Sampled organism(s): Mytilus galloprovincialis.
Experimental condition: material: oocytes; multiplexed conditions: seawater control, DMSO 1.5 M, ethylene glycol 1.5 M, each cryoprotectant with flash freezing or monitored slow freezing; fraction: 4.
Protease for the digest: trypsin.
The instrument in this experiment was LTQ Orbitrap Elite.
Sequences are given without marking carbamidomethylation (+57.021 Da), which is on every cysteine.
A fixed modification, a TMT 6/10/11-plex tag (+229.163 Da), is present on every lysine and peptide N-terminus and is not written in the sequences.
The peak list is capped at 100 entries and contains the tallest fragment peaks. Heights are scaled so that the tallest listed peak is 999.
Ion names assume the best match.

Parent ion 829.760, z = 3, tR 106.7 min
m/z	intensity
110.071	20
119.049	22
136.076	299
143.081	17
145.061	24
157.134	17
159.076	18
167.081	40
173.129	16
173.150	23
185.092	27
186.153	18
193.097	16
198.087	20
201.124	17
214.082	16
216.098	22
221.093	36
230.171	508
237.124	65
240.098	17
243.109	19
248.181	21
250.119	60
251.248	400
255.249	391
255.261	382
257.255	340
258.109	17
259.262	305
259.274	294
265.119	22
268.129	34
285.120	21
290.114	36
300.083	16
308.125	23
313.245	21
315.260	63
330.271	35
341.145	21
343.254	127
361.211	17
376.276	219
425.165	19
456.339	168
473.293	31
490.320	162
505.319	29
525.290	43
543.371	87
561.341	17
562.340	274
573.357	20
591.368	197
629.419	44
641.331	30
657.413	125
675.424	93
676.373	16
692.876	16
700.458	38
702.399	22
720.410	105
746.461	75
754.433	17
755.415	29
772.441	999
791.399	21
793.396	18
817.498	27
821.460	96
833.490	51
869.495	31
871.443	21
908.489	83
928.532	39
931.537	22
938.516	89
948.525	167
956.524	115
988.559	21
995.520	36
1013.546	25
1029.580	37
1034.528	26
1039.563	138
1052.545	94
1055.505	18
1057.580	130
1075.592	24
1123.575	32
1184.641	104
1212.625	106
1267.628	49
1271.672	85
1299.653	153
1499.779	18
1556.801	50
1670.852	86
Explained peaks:
376.28 → y1 +K
490.32 → y2 +N
591.37 → y3 +T
720.41 → y4 +E
821.46 → y5 +T
908.49 → y6 +S
995.52 → y7 +S
1052.55 → y8 +G
1123.58 → y9 +A
1267.63 → y11 +GS
343.25 → b1 +L
456.34 → b2 +L
543.37 → b3 +S
657.41 → b4 +N
772.44 → b5 +D
869.50 → b6 +P
956.52 → b7 +S
1057.58 → b8 +T
473.29 → y2-NH3
573.36 → y3-H2O
702.40 → y4-H2O
1034.53 → y8-H2O
754.43 → b5-H2O
755.42 → b5-NH3
938.52 → b7-H2O
1039.56 → b8-H2O
315.26 → a1
629.42 → a4
928.53 → a7
1029.58 → a8
145.06 → internal GS
159.08 → internal SA
167.08 → internal PS-H2O
173.13 → internal LS-CO
185.09 → internal PS
193.10 → internal YG-CO
198.09 → internal TN-H2O
201.12 → internal LS
216.10 → internal TN
221.09 → internal YG
237.12 → internal TY-CO
265.12 → internal TY
290.11 → internal YGS-H2O
308.13 → internal YGS
136.08 → imm(Y)
230.17 → whole tag
Putative peptide: LLSNDPSTYGSAGSSTETNK 0.99
Modifications: only the fixed ones
Molecular formula: C99[13C]8H173N25[15N]2O40
Calculated mass: 2486.2542 Da
Intensity explained: 52%
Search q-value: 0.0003
Source protein: OCIA domain-containing protein (MGAL_10B036504, A0A8B6FMU0)
Location: 50-69
Organism: Mytilus galloprovincialis
Order taken from the database: G10-S11
Further peaks fit a co-eluting peptide: MKDDTYSLSGNAAIGEK, charge 3, m/z 829.79; its peaks: y2 505.32, y3 562.34, y4 675.42, y5 746.46, y6 817.50, b3 833.49, y7 931.54, b4 948.53, y8 988.56, y9 1075.59, b9 1499.78, b10 1556.80, b11 1670.85